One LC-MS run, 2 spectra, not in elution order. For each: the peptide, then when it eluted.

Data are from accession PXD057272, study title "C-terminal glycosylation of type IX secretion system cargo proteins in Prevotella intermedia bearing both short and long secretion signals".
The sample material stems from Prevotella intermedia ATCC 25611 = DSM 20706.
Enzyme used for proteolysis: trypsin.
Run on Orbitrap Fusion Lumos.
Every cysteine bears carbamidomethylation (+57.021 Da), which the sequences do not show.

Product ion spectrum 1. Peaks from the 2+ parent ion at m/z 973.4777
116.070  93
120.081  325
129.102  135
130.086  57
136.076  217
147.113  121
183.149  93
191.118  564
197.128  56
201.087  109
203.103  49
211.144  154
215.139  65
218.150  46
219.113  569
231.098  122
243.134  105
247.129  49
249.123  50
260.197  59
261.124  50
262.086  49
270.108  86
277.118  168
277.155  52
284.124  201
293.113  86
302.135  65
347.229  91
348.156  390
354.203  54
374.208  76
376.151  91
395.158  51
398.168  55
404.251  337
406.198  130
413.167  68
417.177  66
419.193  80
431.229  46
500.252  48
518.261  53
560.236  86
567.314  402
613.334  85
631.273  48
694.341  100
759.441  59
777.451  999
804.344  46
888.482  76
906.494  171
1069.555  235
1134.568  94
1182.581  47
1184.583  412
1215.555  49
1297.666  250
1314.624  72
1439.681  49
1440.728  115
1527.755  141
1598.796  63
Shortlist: {"AFEASE[Methyl]LDYEPLYGSLK": "high"}
Fragment matches: 120.08 [imm(F)], 129.10 [y1-H2O], 130.09 [y1-NH3], 136.08 [imm(Y)], 147.11 [y1], 183.15 [internal-PL-CO], 191.12 [a2], 201.09 [internal-EA], 203.10 [internal-SE[Methyl]-CO], 211.14 [internal-PL], 219.11 [b2], 231.10 [internal-SE[Methyl]], 249.12 [internal-FE-CO], 260.20 [y2], 277.12 [internal-FE], 277.16 [internal-LY], 284.12 [internal-ASE[Methyl]-H2O], 293.11 [internal-YE], 302.14 [internal-ASE[Methyl]], 347.23 [y3], 348.16 [b3], 374.21 [internal-PLY], 404.25 [y4], 419.19 [b4], 431.23 [internal-PLYG], 518.26 [internal-PLYGS], 567.31 [y5], 631.27 [b6-H2O], 759.44 [y7-H2O], 777.45 [y7], 888.48 [y8-H2O], 906.49 [y8], 1069.56 [y9], 1184.58 [y10], 1297.67 [y11], 1440.73 [y12], 1527.76 [y13], 1598.80 [y14]
Elution time: 49.4 minutes

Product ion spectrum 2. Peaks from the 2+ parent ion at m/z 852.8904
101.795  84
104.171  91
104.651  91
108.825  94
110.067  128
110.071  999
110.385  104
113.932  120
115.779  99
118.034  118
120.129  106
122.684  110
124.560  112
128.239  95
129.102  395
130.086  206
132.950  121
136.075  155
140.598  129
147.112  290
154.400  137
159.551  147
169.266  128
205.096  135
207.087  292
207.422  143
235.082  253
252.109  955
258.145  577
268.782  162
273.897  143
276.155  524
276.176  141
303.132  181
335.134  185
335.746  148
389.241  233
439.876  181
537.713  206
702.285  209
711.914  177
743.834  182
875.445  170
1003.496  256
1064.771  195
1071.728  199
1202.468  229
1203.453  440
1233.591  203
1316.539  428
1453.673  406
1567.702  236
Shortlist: {"HNGYTEGAEN[Deamidated]ELIEK": "high"}
Fragment matches: 110.07 [imm(H)], 129.10 [y1-H2O], 130.09 [y1-NH3], 136.08 [imm(Y)], 147.11 [y1], 235.08 [b2-NH3], 252.11 [b2], 258.15 [y2-H2O], 276.16 [y2], 335.13 [internal-NGY], 389.24 [y3], 537.71 [b10^2], 702.29 [b6], 875.45 [y7], 1003.50 [y9], 1203.45 [b11], 1233.59 [y11], 1316.54 [b12], 1453.67 [y13], 1567.70 [y14]
Elution time: 28.7 minutes